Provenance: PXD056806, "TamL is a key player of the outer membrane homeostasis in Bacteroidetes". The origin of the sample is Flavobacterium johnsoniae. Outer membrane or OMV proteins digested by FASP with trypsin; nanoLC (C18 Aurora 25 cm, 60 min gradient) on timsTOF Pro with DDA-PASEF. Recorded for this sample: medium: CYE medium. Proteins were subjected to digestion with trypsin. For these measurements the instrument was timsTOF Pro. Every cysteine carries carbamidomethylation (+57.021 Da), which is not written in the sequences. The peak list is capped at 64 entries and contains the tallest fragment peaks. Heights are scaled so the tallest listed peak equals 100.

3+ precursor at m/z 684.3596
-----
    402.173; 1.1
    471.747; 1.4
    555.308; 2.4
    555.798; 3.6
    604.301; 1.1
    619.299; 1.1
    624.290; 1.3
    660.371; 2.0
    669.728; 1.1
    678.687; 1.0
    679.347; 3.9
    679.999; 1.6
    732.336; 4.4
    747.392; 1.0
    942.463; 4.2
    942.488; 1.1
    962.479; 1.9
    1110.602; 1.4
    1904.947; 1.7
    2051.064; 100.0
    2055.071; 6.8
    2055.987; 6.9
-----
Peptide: KLFDKDAYKPLPMGDGQK
Probability correct: 0.60
Not ruled out: none
Peak identities: 2051.064: p; 732.336: y7; 942.463: y9; 555.308: b9(2+); 660.371: b11(2+); 1904.947: b17; 471.747: y9(2+); 747.392: b6; 678.687: p-NH3(3+)